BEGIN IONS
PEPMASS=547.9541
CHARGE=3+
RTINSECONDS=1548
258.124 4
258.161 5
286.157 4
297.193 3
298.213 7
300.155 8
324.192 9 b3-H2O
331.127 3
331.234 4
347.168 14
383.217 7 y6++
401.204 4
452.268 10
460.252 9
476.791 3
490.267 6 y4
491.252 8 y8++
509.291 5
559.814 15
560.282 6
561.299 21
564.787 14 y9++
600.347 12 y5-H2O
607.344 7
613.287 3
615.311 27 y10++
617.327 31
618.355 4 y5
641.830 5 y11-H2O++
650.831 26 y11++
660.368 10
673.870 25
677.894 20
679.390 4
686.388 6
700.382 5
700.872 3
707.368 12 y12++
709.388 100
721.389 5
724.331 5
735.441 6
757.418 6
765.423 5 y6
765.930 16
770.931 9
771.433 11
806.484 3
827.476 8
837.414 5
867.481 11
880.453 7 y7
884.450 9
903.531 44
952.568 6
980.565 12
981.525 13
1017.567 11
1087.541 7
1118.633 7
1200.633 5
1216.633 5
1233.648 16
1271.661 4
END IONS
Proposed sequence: EVLATFTDFKEVSR
Conf.: almost certain, 99%
PTMs: none
Chemical formula: C74H116N18O24
Calculated mass: 1640.8410 Da
Mass error: -0.3 ppm
Species: Myxococcus xanthus
Precursor neutral mass: 1640.840 Da
Order not shown by the fragments: E1-V2, E11-R14
Likely interfering peptide: IIAIDTNPAKFELAK (3+, m/z 548.65): b3 298.213, y3 331.234, y5 607.344, y6 735.441, y8 903.531, y9 1017.567, y11 1233.648

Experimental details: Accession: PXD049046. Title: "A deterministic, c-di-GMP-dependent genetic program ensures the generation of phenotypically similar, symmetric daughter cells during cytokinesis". Sample species: Myxococcus xanthus. Sample conditions: material: cells; treatment: biotin 100 µM and cephalexin 35 µg/ml; time: 4 h; medium: 1% CTT liquid medium; extract: streptavidin enrichment of biotinylated proteins, on-bead tryptic digest. The proteins underwent trypsin digestion. Spectra were acquired by HCD fragmentation; the instrument was Orbitrap Exploris 480.